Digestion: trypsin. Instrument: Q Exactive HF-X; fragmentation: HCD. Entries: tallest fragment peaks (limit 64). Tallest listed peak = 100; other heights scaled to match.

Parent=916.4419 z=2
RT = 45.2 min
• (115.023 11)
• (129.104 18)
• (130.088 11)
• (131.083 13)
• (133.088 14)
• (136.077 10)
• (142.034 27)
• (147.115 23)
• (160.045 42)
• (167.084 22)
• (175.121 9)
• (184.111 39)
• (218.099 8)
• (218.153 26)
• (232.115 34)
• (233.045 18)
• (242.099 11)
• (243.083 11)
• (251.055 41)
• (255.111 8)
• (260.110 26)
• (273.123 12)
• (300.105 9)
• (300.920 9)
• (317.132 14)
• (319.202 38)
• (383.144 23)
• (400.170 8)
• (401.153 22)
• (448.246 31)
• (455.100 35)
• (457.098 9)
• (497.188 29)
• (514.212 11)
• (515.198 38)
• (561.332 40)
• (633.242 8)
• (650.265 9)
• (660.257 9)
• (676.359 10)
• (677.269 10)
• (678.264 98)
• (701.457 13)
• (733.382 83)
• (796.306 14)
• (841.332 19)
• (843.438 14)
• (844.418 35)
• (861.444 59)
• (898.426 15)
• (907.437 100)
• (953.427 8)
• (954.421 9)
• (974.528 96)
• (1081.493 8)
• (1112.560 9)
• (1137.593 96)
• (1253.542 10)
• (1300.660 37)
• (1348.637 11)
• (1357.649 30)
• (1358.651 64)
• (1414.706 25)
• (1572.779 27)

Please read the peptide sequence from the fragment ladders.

Charge 2+ and m/z 916.4419 put the neutral mass of the precursor at 1830.869 Da.

y series, read from the C-terminus, beginning at water plus a proton (19.018):
y1 147.115: +128.097 = K
y2 218.153: +71.038 = A
y3 319.202: +101.049 = T
y4 448.246: +129.044 = E
y5 561.332: +113.086 = L/I
y6 676.359: +115.027 = D
y7 733.382: +57.023 = G
y8 861.444: +128.062 = Q
y9 974.528: +113.084 = L/I
y10 1137.593: +163.065 = Y
y11 1300.660: +163.067 = Y
y12 1414.706: +114.046 = N
y14 1572.779: +158.073 = possibly A + S, or G + T
MH+ exceeds the last y ion by 259.10, corresponding to possibly C + R, or M + Q

Reading from the N-terminal end, the b series starts at a proton (1.007):
b2 260.110: +259.103 = possibly C + R, or M + Q
b3 317.132: +57.022 = G

From b 317.132, y 1414.706 and the neutral mass: 101.05 = T

Sequence with mass gaps: [259.103 Da]GTNYYLQGDLETAK. Leu and Ile weigh the same, so both are written L.

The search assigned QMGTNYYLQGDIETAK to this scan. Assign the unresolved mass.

- QM: calculated 259.099, observed 259.103
Peptide mass: 1830.846 Da (calculated).

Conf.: 0.99
Fragment ions: prec-H2O++ 907.437, b6-NH3+ 678.264, y9+ 974.528, y10+ 1137.593, y7+ 733.382, y8+ 861.444, y5+ 561.332, b5-NH3+ 515.198, y3+ 319.202, y11+ 1300.660, y8-NH3+ 844.418, a2+ 232.115, y4+ 448.246, y14+ 1572.779, b2+ 260.110, y2+ 218.153, y12+ 1414.706, y1+ 147.115, b4-NH3+ 401.153, b7-NH3+ 841.332, y1-H2O+ 129.104, b3+ 317.132, y8-H2O+ 843.438, int GTN 273.123, b2-NH3+ 243.083, b5-H2O+ 514.212, y1-NH3+ 130.088, b2-H2O+ 242.099, y6+ 676.359, imm(Y) 136.077, b11-H2O+ 1253.542, b8-NH3+ 954.421, b3-NH3+ 300.105, int GTN-H2O 255.111, b9-H2O+ 1081.493, b4-H2O+ 400.170, b8-H2O+ 953.427